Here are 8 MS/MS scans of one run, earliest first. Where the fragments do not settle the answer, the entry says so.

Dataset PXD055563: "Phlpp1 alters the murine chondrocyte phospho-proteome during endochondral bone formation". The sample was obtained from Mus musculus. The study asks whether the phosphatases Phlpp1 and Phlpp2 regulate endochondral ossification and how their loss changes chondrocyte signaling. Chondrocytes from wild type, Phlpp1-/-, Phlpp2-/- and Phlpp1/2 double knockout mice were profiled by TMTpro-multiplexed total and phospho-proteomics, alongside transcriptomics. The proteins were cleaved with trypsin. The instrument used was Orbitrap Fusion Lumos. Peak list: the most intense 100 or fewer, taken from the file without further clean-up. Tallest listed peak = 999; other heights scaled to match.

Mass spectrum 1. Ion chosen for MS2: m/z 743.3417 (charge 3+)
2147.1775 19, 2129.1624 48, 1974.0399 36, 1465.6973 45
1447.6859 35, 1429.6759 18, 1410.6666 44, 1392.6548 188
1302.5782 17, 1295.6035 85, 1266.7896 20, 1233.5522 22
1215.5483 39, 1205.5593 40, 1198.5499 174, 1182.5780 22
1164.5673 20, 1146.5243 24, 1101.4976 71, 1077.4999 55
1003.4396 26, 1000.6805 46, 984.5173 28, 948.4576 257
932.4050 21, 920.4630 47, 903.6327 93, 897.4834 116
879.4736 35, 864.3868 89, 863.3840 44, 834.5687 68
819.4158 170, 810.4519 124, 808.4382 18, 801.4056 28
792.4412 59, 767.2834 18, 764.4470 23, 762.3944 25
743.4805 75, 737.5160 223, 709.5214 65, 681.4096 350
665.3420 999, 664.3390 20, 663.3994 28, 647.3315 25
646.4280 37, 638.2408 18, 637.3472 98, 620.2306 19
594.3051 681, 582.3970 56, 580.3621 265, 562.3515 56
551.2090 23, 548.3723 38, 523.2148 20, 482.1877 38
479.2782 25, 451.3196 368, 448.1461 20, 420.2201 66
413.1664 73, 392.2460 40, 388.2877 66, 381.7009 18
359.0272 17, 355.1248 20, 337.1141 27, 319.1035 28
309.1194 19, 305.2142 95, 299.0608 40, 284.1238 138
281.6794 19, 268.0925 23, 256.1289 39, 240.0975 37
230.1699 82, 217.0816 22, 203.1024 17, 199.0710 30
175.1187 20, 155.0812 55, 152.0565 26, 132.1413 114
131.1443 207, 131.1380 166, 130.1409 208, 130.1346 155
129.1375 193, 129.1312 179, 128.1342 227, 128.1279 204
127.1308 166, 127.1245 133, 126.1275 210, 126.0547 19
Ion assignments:
451.3196  y1
580.3621  y2
681.4096  y3
810.4519  y4
897.4834  y5
984.5173  y6
392.2460  b1
479.2782  b2
594.3051  b3
665.3420  b4
762.3944  b5
819.4158  b6
948.4576  b7
1077.4999  b8
562.3515  y2-H2O
281.6794  y2-H2O^2
663.3994  y3-H2O
792.4412  y4-H2O
879.4736  y5-H2O
1182.5780  y8-H3PO4
1465.6973  y11-H3PO4
647.3315  b4-H2O
801.4056  b6-H2O
1146.5243  b9-H3PO4
1233.5522  b10-H3PO4
637.3472  a4
920.4630  a7
155.0812  int(PG)
199.0710  int(SE-H2O)
217.0816  int(SE)
284.1238  int(DAP)
413.1664  int(PGEE)
305.2142  tag ion
126.1275  tag reporter
127.1245  tag reporter
127.1308  tag reporter
128.1279  tag reporter
128.1342  tag reporter
129.1312  tag reporter
129.1375  tag reporter
130.1346  tag reporter
130.1409  tag reporter
131.1380  tag reporter
131.1443  tag reporter
132.1413  tag reporter
Peptide matches:
* [TMTpro]-SSDAPGEES[Phospho]SSETEK[TMTpro] (high, 95%)
Modifications: a TMTpro tag on the N-terminus, phosphorylation on S9 and a TMTpro tag on K15; Theoretical neutral mass: 2227.0026 Da; Cleavages seen: 14 of 14; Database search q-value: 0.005; From protein: Nucleolar RNA helicase 2 (Ddx21, Q9JIK5)

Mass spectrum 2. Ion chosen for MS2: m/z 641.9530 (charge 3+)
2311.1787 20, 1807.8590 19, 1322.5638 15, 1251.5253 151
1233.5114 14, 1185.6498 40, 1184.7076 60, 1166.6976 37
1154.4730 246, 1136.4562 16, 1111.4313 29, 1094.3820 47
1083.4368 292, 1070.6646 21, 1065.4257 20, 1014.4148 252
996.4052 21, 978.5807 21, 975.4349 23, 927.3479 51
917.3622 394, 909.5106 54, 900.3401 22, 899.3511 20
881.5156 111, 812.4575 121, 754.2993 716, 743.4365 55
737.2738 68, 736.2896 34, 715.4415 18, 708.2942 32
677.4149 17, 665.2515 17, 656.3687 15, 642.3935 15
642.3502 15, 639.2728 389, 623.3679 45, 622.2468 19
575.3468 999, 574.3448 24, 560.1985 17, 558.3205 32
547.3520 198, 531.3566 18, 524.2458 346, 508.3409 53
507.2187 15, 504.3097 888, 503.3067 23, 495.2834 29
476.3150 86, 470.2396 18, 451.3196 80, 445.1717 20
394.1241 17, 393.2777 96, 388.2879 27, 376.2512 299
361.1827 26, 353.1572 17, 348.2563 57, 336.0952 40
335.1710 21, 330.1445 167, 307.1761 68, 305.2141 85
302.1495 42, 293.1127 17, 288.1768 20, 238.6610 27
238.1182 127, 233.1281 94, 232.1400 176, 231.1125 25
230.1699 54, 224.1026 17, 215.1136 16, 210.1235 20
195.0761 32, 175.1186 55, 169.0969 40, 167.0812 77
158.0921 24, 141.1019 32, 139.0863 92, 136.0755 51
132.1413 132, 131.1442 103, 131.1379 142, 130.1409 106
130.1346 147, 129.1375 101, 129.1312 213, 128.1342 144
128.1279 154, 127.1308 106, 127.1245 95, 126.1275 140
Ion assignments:
175.1186  y1
232.1400  y2
361.1827  y3
524.2458  y4
639.2728  y5
754.2993  y6
1094.3820  y8
376.2512  b1
504.3097  b2
575.3468  b3
743.4365  b5
158.0921  y1-NH3
215.1136  y2-NH3
507.2187  y4-NH3
622.2468  y5-NH3
736.2896  y6-H2O
737.2738  y6-NH3
558.3205  b3-NH3
812.4575  b6-H2O
909.5106  b7-H2O
348.2563  a1
476.3150  a2
547.3520  a3
715.4415  a5
141.1019  int(AP-CO)
169.0969  int(AP)
293.1127  int(YE)
394.1241  int(N[Deamidated]DY)
136.0755  imm Y
305.2141  tag ion
126.1275  tag reporter
127.1245  tag reporter
127.1308  tag reporter
128.1279  tag reporter
128.1342  tag reporter
129.1312  tag reporter
129.1375  tag reporter
130.1346  tag reporter
130.1409  tag reporter
131.1379  tag reporter
131.1442  tag reporter
132.1413  tag reporter
Peptide matches:
* [TMTpro]-AQAPASPY[Phospho]N[Deamidated]DYEGR (high, 90%)
Modifications: a TMTpro tag on the N-terminus, phosphorylation on Y8 and deamidation on N9; Theoretical neutral mass: 1922.8372 Da; Cleavages seen: 11 of 13; From protein: Retinoic acid-induced protein 3 (Gprc5a, Q8BHL4)

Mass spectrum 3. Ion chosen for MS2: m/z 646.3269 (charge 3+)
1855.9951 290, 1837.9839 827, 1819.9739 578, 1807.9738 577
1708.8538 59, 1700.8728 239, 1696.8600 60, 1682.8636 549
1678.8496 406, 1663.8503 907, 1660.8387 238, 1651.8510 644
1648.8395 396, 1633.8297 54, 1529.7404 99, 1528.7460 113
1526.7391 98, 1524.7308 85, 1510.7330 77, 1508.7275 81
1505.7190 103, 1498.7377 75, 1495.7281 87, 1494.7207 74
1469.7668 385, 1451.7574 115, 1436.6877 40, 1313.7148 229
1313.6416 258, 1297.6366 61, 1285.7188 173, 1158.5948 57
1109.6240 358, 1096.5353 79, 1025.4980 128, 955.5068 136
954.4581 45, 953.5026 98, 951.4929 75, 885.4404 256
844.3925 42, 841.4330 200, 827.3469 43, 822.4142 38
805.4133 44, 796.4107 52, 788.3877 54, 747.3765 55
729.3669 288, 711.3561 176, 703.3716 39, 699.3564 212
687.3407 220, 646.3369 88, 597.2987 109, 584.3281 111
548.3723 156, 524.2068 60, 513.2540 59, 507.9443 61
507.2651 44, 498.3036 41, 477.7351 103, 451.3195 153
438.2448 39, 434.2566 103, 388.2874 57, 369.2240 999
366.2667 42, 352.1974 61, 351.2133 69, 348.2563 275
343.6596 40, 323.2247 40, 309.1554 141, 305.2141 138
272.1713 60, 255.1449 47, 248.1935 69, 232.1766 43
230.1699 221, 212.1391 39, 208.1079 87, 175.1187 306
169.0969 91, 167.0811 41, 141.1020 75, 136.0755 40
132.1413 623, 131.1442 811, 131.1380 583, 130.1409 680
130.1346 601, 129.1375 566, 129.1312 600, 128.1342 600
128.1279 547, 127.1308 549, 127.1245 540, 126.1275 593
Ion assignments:
175.1187  y1
272.1713  y2
369.2240  y3
827.3469  y7
434.2566  b1
498.3036  b3^2
584.3281  b5^2
255.1449  y2-NH3
351.2133  y3-H2O
352.1974  y3-NH3
438.2448  y4-H2O
729.3669  y7-H3PO4
844.3925  y8-H3PO4
703.3716  y10-H3PO4^2
305.2141  tag ion
126.1275  tag reporter
127.1245  tag reporter
127.1308  tag reporter
128.1279  tag reporter
128.1342  tag reporter
129.1312  tag reporter
129.1375  tag reporter
130.1346  tag reporter
130.1409  tag reporter
131.1380  tag reporter
131.1442  tag reporter
132.1413  tag reporter
Peptide matches:
* [TMTpro]-EK[TMTpro]EN[Deamidated]GFS[Phospho]SPPR (moderate, 75%)

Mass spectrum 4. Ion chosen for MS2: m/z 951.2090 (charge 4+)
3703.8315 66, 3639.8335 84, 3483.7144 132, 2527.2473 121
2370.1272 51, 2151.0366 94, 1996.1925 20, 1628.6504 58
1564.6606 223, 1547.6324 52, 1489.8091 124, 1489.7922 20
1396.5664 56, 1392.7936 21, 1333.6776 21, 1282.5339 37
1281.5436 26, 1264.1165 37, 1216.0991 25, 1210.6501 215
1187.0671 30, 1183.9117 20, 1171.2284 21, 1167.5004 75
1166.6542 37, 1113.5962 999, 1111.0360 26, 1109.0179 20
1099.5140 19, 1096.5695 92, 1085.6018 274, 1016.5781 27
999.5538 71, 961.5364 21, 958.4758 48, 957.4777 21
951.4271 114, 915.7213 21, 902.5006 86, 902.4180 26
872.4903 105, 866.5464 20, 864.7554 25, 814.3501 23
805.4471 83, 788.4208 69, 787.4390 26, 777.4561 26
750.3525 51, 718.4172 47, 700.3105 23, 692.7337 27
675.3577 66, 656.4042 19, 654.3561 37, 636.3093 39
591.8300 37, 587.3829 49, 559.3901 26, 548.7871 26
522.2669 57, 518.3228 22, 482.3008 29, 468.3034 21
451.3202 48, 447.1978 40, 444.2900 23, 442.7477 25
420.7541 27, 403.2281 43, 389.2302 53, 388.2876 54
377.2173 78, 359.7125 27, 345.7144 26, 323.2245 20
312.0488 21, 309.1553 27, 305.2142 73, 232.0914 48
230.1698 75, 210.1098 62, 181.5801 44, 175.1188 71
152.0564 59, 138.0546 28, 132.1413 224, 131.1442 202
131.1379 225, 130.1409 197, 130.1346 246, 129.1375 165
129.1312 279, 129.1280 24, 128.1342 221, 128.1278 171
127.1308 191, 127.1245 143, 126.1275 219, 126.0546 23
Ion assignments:
175.1188  y1
700.3105  y5
814.3501  y6
1628.6504  y14
718.4172  b3
359.7125  b3^2
805.4471  b4
403.2281  b4^2
902.5006  b5
999.5538  b6
1113.5962  b7
1210.6501  b8
654.3561  b9^2
522.2669  y4-CH4SO
636.3093  y5-CH4SO
750.3525  y6-CH4SO
1167.5004  y10-CH4SO
1282.5339  y11-CH4SO
1396.5664  y12-CH4SO
1564.6606  y14-CH4SO
2151.0366  y17-CH4SO
1099.5140  y17-NH3^2
787.4390  b4-H2O
788.4208  b4-NH3
442.7477  b5-H2O^2
1096.5695  b7-NH3
548.7871  b7-NH3^2
1489.8091  b11-H3PO4
777.4561  a4
1085.6018  a7
309.1553  int(PPN)
587.3829  int(PGK[TMTpro])
305.2142  tag ion
126.1275  tag reporter
127.1245  tag reporter
127.1308  tag reporter
128.1278  tag reporter
128.1342  tag reporter
129.1280  tag reporter
129.1312  tag reporter
129.1375  tag reporter
130.1346  tag reporter
130.1409  tag reporter
131.1379  tag reporter
131.1442  tag reporter
132.1413  tag reporter
Peptide matches:
* [TMTpro]-RQESPPNPPIS[Phospho]PGK[TMTpro]PANDTNSN[Deamidated]NNM[Oxidation]TYR (low, 50%)
* [TMTpro]-RQESPPNPPIS[Phospho]PGK[TMTpro]PANDTN[Deamidated]SNNNM[Oxidation]TYR (very low, 35%)
From protein: Activating transcription factor 7-interacting protein 1 (Atf7ip, Q7TT18)

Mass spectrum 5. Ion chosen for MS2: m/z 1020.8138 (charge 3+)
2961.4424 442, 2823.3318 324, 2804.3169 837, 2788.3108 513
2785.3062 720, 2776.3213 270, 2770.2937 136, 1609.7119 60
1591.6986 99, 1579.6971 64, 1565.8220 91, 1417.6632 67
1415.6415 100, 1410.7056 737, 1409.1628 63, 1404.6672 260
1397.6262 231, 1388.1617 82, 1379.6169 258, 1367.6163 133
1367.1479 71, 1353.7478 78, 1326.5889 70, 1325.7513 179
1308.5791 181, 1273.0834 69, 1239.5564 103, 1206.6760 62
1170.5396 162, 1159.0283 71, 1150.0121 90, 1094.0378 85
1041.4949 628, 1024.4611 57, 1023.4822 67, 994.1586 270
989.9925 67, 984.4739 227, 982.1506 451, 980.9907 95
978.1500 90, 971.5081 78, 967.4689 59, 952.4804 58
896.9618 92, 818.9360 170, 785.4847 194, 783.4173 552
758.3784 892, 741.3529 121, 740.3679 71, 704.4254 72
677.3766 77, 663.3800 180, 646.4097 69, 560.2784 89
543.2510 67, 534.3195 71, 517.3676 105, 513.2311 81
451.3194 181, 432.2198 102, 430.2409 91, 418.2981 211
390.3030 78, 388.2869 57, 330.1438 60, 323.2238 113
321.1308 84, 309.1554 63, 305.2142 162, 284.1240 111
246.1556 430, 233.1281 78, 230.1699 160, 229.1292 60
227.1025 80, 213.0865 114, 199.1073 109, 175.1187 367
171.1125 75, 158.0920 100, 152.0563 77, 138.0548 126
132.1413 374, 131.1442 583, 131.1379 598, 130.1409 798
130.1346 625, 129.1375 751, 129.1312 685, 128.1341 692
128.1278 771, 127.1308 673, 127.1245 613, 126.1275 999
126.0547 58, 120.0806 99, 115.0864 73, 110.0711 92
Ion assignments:
175.1187  y1
246.1556  y2
432.2198  y4
560.2784  y5
758.3784  y7
984.4739  y9
1041.4949  y10
1170.5396  y11
418.2981  b1
517.3676  b2
646.4097  b3
1206.6760  b8
1353.7478  b9
677.3766  b9^2
1565.8220  b11
783.4173  b11^2
818.9360  b12^2
158.0920  y1-NH3
229.1292  y2-NH3
543.2510  y5-NH3
740.3679  y7-H2O
741.3529  y7-NH3
1023.4822  y10-H2O
1024.4611  y10-NH3
1239.5564  y12-H3PO4
1326.5889  y13-H3PO4
1397.6262  y14-H3PO4
1609.7119  y16-H3PO4
1159.0283  y22-H3PO4^2
1273.0834  y24-H3PO4^2
785.4847  b4-NH3
896.9618  b14-H3PO4^2
989.9925  b16-H3PO4^2
390.3030  a1
1325.7513  a9
171.1125  int(PT-CO)
199.1073  int(PT)
213.0865  int(PD)
227.1025  int(PE)
284.1240  int(PDA)
513.2311  int(PTQGE)
120.0806  imm F
305.2142  tag ion
126.1275  tag reporter
127.1245  tag reporter
127.1308  tag reporter
128.1278  tag reporter
128.1341  tag reporter
129.1312  tag reporter
129.1375  tag reporter
130.1346  tag reporter
130.1409  tag reporter
131.1379  tag reporter
131.1442  tag reporter
132.1413  tag reporter
Peptide matches:
* [TMTpro]-IVERPYSGFPDASS[Phospho]EGPEPTQGEAR (very high, 98%)
Modifications: a TMTpro tag on the N-terminus and phosphorylation on S14; Theoretical neutral mass: 3059.4198 Da; Cleavages seen: 15 of 24; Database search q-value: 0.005; From protein: Caveolae-associated protein 1 (Cavin1, O54724)

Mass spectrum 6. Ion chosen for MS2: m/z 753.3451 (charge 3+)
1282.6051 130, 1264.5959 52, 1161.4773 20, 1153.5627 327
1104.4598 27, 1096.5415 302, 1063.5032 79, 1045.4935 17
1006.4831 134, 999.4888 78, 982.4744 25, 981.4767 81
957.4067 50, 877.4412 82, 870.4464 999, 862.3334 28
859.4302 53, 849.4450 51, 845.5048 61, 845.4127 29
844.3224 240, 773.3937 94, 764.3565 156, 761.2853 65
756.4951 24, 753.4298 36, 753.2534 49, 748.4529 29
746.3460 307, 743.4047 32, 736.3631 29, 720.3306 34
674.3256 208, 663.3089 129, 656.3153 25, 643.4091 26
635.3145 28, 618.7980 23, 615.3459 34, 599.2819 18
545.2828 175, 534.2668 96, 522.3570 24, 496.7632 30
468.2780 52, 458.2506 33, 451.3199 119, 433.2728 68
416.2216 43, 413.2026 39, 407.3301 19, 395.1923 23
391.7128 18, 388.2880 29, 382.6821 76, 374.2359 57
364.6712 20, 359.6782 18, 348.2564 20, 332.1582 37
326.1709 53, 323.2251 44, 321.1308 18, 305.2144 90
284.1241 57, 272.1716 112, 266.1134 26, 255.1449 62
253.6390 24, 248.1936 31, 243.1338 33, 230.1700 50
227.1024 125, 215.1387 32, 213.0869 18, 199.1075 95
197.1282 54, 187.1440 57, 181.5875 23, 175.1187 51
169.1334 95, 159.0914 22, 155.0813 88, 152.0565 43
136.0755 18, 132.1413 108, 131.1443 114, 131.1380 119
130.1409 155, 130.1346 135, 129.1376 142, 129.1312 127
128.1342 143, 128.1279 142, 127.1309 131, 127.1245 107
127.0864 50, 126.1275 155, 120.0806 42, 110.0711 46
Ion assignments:
175.1187  y1
272.1716  y2
458.2506  y3
545.2828  y4
674.3256  y5
773.3937  y6
870.4464  y7
999.4888  y8
1096.5415  y9
1153.5627  y10
1282.6051  y11
761.2853  b3
862.3334  b4
1104.4598  b6
1161.4773  b7
255.1449  y2-NH3
656.3153  y5-H2O
981.4767  y8-H2O
1264.5959  y11-H2O
534.2668  b2-H3PO4
663.3089  b3-H3PO4
764.3565  b4-H3PO4
844.3224  b4-H2O
877.4412  b5-H3PO4
957.4067  b5-H2O
1006.4831  b6-H3PO4
1063.5032  b7-H3PO4
127.0864  int(GP-CO)
155.0813  int(GP)
169.1334  int(PV-CO)
187.1440  int(TL-CO)
197.1282  int(PV)
199.1075  int(PE-CO)
215.1387  int(TL)
227.1024  int(PE)
243.1338  int(LE)
266.1134  int(EGP-H2O)
284.1241  int(EGP)
326.1709  int(EPV)
413.2026  int(PVES)
599.2819  int(PVESW)
159.0914  imm W
305.2144  tag ion
126.1275  tag reporter
127.1245  tag reporter
127.1309  tag reporter
128.1279  tag reporter
128.1342  tag reporter
129.1312  tag reporter
129.1376  tag reporter
130.1346  tag reporter
130.1409  tag reporter
131.1380  tag reporter
131.1443  tag reporter
132.1413  tag reporter
982.4744  y8-H2O iso1
Peptide matches:
* [TMTpro]-S[Phospho]C[Carbamidomethyl]ETLEGPEPVESWPR selected as M+1 (very high, 99%)
Modifications: a TMTpro tag on the N-terminus, phosphorylation on S1 and carbamidomethylation on C2; Theoretical neutral mass: 2256.0095 Da; Cleavages seen: 13 of 15; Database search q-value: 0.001; From protein: SAM and SH3 domain-containing protein 1 (Sash1, P59808)

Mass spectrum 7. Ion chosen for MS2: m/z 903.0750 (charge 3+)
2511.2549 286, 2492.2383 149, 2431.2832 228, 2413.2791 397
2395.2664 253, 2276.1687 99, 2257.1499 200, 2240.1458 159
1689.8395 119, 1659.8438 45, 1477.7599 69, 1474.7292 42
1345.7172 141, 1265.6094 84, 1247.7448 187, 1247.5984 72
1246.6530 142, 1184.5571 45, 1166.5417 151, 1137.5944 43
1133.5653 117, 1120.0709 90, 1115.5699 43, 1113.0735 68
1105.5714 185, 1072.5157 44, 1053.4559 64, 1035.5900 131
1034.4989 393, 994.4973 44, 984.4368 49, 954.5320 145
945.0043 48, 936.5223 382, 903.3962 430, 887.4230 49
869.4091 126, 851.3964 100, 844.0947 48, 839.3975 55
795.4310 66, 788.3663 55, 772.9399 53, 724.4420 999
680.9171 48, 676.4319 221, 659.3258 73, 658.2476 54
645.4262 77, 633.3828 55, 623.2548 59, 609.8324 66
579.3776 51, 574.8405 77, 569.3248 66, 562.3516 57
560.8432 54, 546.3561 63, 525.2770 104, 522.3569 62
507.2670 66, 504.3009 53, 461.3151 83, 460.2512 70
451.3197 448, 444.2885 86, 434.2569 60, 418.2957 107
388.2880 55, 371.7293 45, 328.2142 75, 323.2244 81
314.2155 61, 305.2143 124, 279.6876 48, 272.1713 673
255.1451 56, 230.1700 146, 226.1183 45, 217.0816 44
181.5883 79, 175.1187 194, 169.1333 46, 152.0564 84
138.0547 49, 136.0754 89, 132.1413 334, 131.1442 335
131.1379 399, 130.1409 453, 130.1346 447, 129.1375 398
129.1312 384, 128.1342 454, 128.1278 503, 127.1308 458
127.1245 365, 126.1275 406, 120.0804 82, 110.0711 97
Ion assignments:
175.1187  y1
272.1713  y2
623.2548  y5
461.3151  b1
279.6876  b2^2
328.2142  b3^2
1034.4989  b6
1133.5653  b7
1246.6530  b8
1345.7172  b9
255.1451  y2-NH3
525.2770  y5-H3PO4
869.4091  y8-H3PO4
984.4368  y9-H3PO4
788.3663  y14-H3PO4^2
724.4420  b4-H3PO4
936.5223  b6-H3PO4
1035.5900  b7-H3PO4
574.8405  b8-H3PO4^2
1247.7448  b9-H3PO4
680.9171  b10-H3PO4^2
1105.5714  a7
305.2143  tag ion
126.1275  tag reporter
127.1245  tag reporter
127.1308  tag reporter
128.1278  tag reporter
128.1342  tag reporter
129.1312  tag reporter
129.1375  tag reporter
130.1346  tag reporter
130.1409  tag reporter
131.1379  tag reporter
131.1442  tag reporter
132.1413  tag reporter
Peptide matches:
* [TMTpro]-RPPS[Phospho]PDVIVLS[Phospho]DSEQPSS[Phospho]PR (high, 90%)
* [TMTpro]-RPPS[Phospho]PDVIVLS[Phospho]DSEQPS[Phospho]SPR (very low, 5%)
These differ only in where the modification sits.
Modifications: a TMTpro tag on the N-terminus, phosphorylation on S4, phosphorylation on S11 and phosphorylation on S18; Theoretical neutral mass: 2706.2029 Da; Cleavages seen: 10 of 19; From protein: Transcriptional repressor p66 alpha (Gatad2a, Q8CHY6)

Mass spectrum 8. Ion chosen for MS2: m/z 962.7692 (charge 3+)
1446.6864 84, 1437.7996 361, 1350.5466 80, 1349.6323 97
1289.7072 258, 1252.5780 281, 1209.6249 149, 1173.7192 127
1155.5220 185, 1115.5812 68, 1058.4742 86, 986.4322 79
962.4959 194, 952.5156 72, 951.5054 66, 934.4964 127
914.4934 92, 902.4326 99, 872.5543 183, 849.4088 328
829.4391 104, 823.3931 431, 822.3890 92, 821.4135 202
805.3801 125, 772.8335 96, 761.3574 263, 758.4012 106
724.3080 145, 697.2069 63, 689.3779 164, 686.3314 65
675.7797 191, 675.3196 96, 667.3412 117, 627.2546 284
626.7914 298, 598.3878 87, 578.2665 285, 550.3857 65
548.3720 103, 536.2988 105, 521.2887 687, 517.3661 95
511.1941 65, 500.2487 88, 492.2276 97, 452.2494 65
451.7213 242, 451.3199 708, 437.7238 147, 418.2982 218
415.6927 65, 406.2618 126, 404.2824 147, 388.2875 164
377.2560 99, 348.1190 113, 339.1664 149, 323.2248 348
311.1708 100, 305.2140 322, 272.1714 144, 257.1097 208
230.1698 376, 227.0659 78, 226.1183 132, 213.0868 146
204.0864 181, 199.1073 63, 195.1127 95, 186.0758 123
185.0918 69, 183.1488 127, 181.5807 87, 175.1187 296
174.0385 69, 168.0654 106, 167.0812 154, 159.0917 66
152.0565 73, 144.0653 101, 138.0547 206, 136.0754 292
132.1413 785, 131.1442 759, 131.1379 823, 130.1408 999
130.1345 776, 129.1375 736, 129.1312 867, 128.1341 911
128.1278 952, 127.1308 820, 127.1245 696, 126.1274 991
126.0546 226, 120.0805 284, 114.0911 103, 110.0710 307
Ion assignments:
175.1187  y1
761.3574  y6
627.2546  y10^2
1350.5466  y11
675.7797  y11^2
724.3080  y12^2
772.8335  y13^2
536.2988  b3
667.3412  b4
415.6927  y7-H3PO4^2
1058.4742  y9-H3PO4
1155.5220  y10-H3PO4
578.2665  y10-H3PO4^2
1252.5780  y11-H3PO4
626.7914  y11-H3PO4^2
1349.6323  y12-H3PO4
675.3196  y12-H3PO4^2
1446.6864  y13-H3PO4
823.3931  b6-H3PO4
159.0917  imm W
305.2140  tag ion
126.1274  tag reporter
127.1245  tag reporter
127.1308  tag reporter
128.1278  tag reporter
128.1341  tag reporter
129.1312  tag reporter
129.1375  tag reporter
130.1345  tag reporter
130.1408  tag reporter
131.1379  tag reporter
131.1442  tag reporter
132.1413  tag reporter
Peptide matches:
* [TMTpro]-GSSMSS[Phospho]P[Oxidation]PPLPPPPPMS[Phospho]PSWSER selected as M+1 (very low, 30%)
* [TMTpro]-GSSMSS[Phospho]PP[Oxidation]PLPPPPPMS[Phospho]PSWSER selected as M+1 (very low, 30%)
* [TMTpro]-GSSMSS[Phospho]PPP[Oxidation]LPPPPPMS[Phospho]PSWSER selected as M+1 (very low, 30%)
These differ only in where the modification sits.